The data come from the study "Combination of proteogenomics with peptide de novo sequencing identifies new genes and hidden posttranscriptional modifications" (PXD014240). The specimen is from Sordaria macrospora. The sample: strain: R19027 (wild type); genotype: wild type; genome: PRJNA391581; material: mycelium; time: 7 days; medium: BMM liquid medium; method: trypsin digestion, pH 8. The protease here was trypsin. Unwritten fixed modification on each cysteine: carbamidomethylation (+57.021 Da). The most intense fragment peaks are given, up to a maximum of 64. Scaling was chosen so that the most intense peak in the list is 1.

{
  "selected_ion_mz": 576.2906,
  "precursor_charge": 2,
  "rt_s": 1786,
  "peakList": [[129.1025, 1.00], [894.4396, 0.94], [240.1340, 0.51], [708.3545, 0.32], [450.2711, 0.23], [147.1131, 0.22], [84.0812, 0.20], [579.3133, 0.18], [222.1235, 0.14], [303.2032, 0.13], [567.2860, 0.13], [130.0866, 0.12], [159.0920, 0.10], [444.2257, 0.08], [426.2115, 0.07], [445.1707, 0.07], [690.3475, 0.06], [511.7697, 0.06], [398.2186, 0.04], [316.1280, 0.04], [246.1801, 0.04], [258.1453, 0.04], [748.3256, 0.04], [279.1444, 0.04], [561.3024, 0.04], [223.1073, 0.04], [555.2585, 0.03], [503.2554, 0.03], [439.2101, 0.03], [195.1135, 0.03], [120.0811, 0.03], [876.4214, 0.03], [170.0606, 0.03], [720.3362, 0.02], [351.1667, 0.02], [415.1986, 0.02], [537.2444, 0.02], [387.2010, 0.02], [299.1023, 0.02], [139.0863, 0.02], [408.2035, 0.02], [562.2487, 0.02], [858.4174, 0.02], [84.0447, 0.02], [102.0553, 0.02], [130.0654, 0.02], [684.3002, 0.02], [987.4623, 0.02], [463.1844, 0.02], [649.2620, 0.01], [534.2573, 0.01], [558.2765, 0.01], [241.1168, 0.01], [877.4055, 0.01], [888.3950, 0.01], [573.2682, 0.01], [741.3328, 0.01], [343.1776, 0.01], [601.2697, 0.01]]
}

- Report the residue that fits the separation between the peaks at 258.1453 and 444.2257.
  A residue mass of 186.0793, that of tryptophan (W), matches the observed gap of 186.0804.

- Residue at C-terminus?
  Lysine, written K.

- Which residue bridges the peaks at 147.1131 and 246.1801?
  The spacing of 99.0670 matches valine (V), whose residue mass is 99.0684.

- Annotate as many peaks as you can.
  Imm-E-H2O 84.0447
Imm-K-NH3 84.0812
a1 102.0553
Imm-F 120.0811
y1-H2O 129.1025
y1-NH3 130.0866
y1 147.1131
Imm-W 159.0920
b2-H2O 240.1340
b2-NH3 241.1168
y2 246.1801
b2 258.1453
y3 303.2032
internal-WE 316.1280
b3-H2O 426.2115
y7-NH3^2 439.2101
b3 444.2257
internal-WEE 445.1707
y4 450.2711
internal-EEFG 463.1844
y8-NH3^2 503.2554
y8^2 511.7697
b4-H2O 555.2585
y5-H2O 561.3024
precursor-H2O^2 567.2860
b4 573.2682
y5 579.3133
b5-H2O 684.3002
y6-H2O 690.3475
y6 708.3545
y7-H2O 876.4214
y7-NH3 877.4055
b7-H2O 888.3950
y7 894.4396
b8-H2O 987.4623

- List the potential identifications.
  EKWEEFGVK
Confidence: 99%